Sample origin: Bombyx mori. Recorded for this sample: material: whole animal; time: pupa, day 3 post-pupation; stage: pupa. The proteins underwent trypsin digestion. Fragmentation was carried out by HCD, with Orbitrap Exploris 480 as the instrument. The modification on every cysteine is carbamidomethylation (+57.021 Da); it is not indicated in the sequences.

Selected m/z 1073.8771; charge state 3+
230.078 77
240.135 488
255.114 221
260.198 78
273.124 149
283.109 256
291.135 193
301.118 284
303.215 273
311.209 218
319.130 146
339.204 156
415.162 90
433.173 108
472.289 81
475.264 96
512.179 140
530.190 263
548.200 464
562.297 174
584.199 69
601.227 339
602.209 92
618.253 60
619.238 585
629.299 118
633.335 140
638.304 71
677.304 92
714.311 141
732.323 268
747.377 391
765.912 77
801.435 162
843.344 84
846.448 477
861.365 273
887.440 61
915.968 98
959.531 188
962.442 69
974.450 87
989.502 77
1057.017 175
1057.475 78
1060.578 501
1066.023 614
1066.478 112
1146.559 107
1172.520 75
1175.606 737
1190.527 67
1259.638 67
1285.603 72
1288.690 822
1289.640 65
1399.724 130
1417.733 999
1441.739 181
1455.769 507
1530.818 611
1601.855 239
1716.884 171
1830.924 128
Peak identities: y4 = 472.289; y8 = 962.442; y10 +AL = 1146.559; y11 +I = 1259.638; y13 +PV = 1455.769; b6 = 677.304; b8 +PI = 887.440; b12(2+) = 638.304; b12-H2O(2+) = 629.299
Rank 1: PAQDHQPITEASYVNIPVIALCNTDSPLR
Confidence: fairly confident, 90%
PTMs: only the fixed ones
Elemental formula: C140H223N39O46S
Monoisotopic mass: 3218.6030 Da
Error: +2.0 ppm
Matched intensity: 8%
Cleavages seen: 8 of 28
Precursor neutral mass: 3218.609 Da
Specificity: one end was not made by the enzyme
Order not shown by the fragments: P1-Q6, P7-I8, T9-S12, Y13-I16, P17-V18, A20-L21, C22-D25, S26-R29